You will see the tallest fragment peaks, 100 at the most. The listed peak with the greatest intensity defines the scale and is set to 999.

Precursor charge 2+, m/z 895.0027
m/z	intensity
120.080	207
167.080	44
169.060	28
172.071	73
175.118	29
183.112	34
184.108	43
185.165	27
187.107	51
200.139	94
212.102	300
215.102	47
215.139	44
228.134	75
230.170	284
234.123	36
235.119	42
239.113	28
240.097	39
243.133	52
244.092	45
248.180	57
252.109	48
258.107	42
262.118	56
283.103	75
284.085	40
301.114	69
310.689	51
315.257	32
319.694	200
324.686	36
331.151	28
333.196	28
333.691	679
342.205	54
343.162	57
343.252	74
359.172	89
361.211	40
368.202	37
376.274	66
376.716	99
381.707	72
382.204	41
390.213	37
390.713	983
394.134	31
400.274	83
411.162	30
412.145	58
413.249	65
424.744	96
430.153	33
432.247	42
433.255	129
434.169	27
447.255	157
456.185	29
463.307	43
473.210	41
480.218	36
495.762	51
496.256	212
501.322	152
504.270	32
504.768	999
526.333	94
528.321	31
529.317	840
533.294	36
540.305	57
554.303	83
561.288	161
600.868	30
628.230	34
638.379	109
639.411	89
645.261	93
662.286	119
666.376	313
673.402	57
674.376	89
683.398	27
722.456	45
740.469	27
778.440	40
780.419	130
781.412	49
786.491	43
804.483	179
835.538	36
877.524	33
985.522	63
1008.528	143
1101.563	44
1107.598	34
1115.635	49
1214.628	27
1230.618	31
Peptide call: (tmt)-MAELPVDPMLSK(tmt)
Conf.: 0.90
Competing matches: n/a
Monoisotopic mass: 1787.9931 Da
Mass error: -1.3 ppm
Intensity explained: 10%
Precursor neutral mass: 1787.991 Da
Matched peaks:
230.170 → cleaved tag
361.211 → b1
376.274 → y1
432.247 → b2
463.307 → y2
533.294 → a3
561.288 → b3
674.376 → b4
804.483 → y5
985.522 → b7
1115.635 → y8

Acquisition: The sample was obtained from Homo sapiens. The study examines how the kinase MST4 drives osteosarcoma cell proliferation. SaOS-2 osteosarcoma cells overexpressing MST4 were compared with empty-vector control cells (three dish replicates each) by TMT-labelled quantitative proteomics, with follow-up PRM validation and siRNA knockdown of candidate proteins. Protease for the digest: trypsin. Instrument and fragmentation method: Orbitrap Fusion, HCD.